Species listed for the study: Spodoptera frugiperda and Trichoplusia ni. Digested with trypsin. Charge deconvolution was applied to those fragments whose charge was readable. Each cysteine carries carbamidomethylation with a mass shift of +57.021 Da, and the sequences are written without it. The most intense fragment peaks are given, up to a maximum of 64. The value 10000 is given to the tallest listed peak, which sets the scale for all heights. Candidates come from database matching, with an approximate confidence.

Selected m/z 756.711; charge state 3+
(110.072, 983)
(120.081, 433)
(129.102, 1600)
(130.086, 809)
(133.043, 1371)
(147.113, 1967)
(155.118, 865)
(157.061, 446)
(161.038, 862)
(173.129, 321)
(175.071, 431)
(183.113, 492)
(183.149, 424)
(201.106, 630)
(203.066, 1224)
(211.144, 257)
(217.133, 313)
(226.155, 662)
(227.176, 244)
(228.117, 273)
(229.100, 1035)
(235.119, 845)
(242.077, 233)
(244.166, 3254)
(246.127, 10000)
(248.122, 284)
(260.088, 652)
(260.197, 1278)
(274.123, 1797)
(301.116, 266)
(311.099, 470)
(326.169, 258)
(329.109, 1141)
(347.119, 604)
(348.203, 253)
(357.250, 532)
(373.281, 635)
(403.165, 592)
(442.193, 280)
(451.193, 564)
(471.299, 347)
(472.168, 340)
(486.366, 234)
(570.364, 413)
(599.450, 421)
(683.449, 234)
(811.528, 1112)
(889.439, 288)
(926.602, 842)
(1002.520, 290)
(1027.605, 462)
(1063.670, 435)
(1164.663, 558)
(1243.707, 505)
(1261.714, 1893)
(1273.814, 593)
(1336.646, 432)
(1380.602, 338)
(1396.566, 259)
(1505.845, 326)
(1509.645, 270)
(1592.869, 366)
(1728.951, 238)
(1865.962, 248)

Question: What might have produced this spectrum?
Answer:
1. CIESADSPFPHTDPDLLLLK, confident

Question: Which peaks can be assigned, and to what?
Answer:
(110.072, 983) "imm(H)"
(120.081, 433) "imm(F)"
(129.102, 1600) "y1-H2O"
(130.086, 809) "y1-NH3"
(133.043, 1371) "a1"
(147.113, 1967) "y1"
(155.118, 865) "?"
(157.061, 446) "?"
(161.038, 862) "?"
(173.129, 321) "?"
(175.071, 431) "int(DS-CO)"
(183.113, 492) "?"
(183.149, 424) "?"
(201.106, 630) "?"
(203.066, 1224) "int(DS)"
(211.144, 257) "?"
(217.133, 313) "?"
(226.155, 662) "?"
(227.176, 244) "int(LL)"
(228.117, 273) "?"
(229.100, 1035) "?"
(235.119, 845) "int(PH)"
(242.077, 233) "?"
(244.166, 3254) "?"
(246.127, 10000) "a2"
(248.122, 284) "?"
(260.088, 652) "?"
(260.197, 1278) "y2"
(274.123, 1797) "b2"
(301.116, 266) "?"
(311.099, 470) "?"
(326.169, 258) "int(PDL)"
(329.109, 1141) "?"
(347.119, 604) "?"
(348.203, 253) "?"
(357.250, 532) "?"
(373.281, 635) "y3"
(403.165, 592) "b3"
(442.193, 280) "?"
(451.193, 564) "int(PHTD)"
(471.299, 347) "?"
(472.168, 340) "?"
(486.366, 234) "y4"
(570.364, 413) "?"
(599.450, 421) "y5"
(683.449, 234) "?"
(811.528, 1112) "y7"
(889.439, 288) "?"
(926.602, 842) "?"
(1002.520, 290) "?"
(1027.605, 462) "y9"
(1063.670, 435) "?"
(1164.663, 558) "y10"
(1243.707, 505) "y11-H2O"
(1261.714, 1893) "y11"
(1273.814, 593) "?"
(1336.646, 432) "?"
(1380.602, 338) "?"
(1396.566, 259) "?"
(1505.845, 326) "y13"
(1509.645, 270) "?"
(1592.869, 366) "y14"
(1728.951, 238) "?"
(1865.962, 248) "y17"

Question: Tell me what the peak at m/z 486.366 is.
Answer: m/z 486.366: y4, the last 4 residues (LLLK), charge 1+.